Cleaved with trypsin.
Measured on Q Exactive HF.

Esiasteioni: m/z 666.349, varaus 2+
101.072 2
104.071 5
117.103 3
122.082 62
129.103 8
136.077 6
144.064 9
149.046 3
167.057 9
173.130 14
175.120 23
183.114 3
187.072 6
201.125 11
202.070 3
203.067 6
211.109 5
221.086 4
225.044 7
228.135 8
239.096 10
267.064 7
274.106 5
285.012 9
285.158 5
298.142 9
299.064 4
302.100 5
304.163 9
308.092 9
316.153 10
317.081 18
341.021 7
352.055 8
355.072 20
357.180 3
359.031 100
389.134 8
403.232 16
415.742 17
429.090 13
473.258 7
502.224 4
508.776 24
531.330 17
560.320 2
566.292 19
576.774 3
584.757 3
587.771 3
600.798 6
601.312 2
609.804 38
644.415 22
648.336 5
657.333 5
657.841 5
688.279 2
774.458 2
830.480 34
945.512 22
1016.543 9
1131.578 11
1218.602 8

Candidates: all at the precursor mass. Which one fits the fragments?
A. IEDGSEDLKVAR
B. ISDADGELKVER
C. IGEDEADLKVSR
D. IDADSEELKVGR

Answer: B
Matched b and y ion counts: 6 for A, 19 for B, 3 for C and 6 for D.

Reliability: near certain
Peak labels:
* 173.130 = a2
* 175.120 = y1
* 183.114 = b2-H2O
* 187.072 = internal DA
* 201.125 = b2
* 203.067 = internal SD
* 274.106 = internal SDA
* 298.142 = b3-H2O
* 302.100 = internal DAD
* 304.163 = y2
* 316.153 = b3
* 389.134 = internal SDAD
* 403.232 = y3
* 415.742 = y7 2+
* 473.258 = y8 2+
* 502.224 = b5
* 508.776 = y9 2+
* 531.330 = y4
* 566.292 = y10 2+
* 600.798 = y11-H2O 2+
* 609.804 = y11 2+
* 644.415 = y5
* 657.333 = precursor-H2O 2+
* 657.841 = precursor-NH3 2+
* 688.279 = b7
* 830.480 = y7
* 945.512 = y8
* 1016.543 = y9
* 1131.578 = y10
* 1218.602 = y11